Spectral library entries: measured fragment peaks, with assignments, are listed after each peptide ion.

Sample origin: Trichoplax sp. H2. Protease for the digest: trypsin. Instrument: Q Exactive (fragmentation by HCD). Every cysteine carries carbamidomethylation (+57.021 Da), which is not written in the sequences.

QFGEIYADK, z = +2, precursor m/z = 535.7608
- 74.061  6
- 84.045  13 "imm(E-H2O)"
- 84.081  26 "imm(K-NH3)"
- 86.097  100 "imm(L/I)"
- 87.056  5
- 88.040  4 "imm(D)"
- 96.757  8
- 101.071  8 "a1"
- 102.055  10 "imm(E)"
- 110.071  6
- 115.087  2
- 120.081  21 "imm(F)"
- 129.102  34 "y1-H2O"
- 130.086  15 "y1-NH3"
- 136.076  27 "imm(Y)"
- 147.112  26 "y1"
- 157.133  6
- 159.076  4 "internal-GE-CO"
- 159.090  2
- 173.128  6
- 175.119  9
- 183.112  4
- 183.149  2
- 185.128  4
- 185.165  10
- 187.071  18 "internal-GE"
- 189.086  4
- 199.181  9
- 200.140  2
- 201.123  8
- 216.097  4
- 217.082  2
- 218.655  7
- 227.175  4
- 229.117  2
- 230.129  11
- 231.113  21
- 232.651  7
- 234.145  2
- 235.143  5
- 248.139  10 "a2"
- 258.122  4 "b2-H2O"
- 259.106  7 "b2-NH3"
- 262.139  11 "y2"
- 263.136  4
- 267.181  10
- 281.050  9
- 295.154  5
- 299.061  17
- 300.155  2 "internal-GEI"
- 333.176  11 "y3"
- 348.192  14 "internal-IYA"
- 415.035  7
- 492.244  2
- 496.240  15 "y4"
- 525.302  7
- 526.755  19 "p-H2O^2"
- 532.273  4
- 557.272  5 "b5-H2O"
- 589.301  12
- 609.323  8 "y5"
- 646.342  2
- 795.392  11 "y7"
- 845.447  4
Certainty: 0.99

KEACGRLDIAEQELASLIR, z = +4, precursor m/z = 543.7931
- 157.132  6 "internal-IA-CO"
- 158.091  3 "y1-NH3"
- 173.127  8 "internal-SL-CO"
- 175.118  28 "y1"
- 177.101  3
- 185.127  3 "internal-IA"
- 186.123  6
- 187.143  3
- 197.127  3
- 199.180  6
- 201.086  3 "internal-EA"
- 201.122  9 "internal-SL"
- 215.138  8
- 226.118  2
- 240.097  12 "internal-EQ-H2O"
- 240.133  7 "b2-H2O"
- 241.080  12
- 249.121  3
- 254.148  3
- 258.107  11 "internal-EQ"
- 261.970  7
- 271.174  9 "y2-NH3"
- 288.201  16 "y2"
- 290.144  2
- 352.112  6
- 401.285  17 "y3"
- 457.215  3 "b8-NH3^2"
- 465.725  16 "b8^2"
- 488.316  66 "y4"
- 501.240  3
- 508.271  2
- 518.254  6
- 522.266  19 "b9^2"
- 535.271  2
- 541.344  8 "y5-H2O"
- 557.784  36 "b10^2"
- 559.353  100 "y5"
- 608.306  6
- 621.817  2
- 622.305  33 "b11^2"
- 630.818  19
- 668.810  2
- 672.337  4
- 672.438  34 "y6"
- 677.330  3 "b12-H2O^2"
- 677.819  6 "b12-NH3^2"
- 686.335  34 "b12^2"
- 728.343  3
- 728.846  3
- 736.855  2
- 737.357  3
- 741.849  2 "b13-H2O^2"
- 742.346  6 "b13-NH3^2"
- 742.846  8 "b13-NH3^2 isotope"
- 750.854  31 "b13^2"
- 783.478  5
- 801.479  10 "y7"
- 816.415  3
- 857.413  2
- 986.463  6
- 1044.515  2
- 1114.544  6
- 1115.510  3
- 1243.582  5
Certainty: 0.99

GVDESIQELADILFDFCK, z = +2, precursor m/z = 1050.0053
- 157.097  26 "b2"
- 189.889  25
- 201.123  24 "internal-SI"
- 205.717  21
- 232.113  27
- 242.326  20
- 245.077  99 "internal-DE"
- 307.141  100 "y2"
- 445.499  22
- 454.210  49 "y3"
- 524.152  33
- 569.237  45 "y4"
- 648.360  25
- 716.309  55 "y5"
- 942.483  28 "y7"
- 1128.530  56 "y9"
- 1129.558  41
- 1241.618  49 "y10"
- 1370.664  44 "y11"
- 1481.695  32 "y12-NH3"
- 1482.664  31
Certainty: 0.99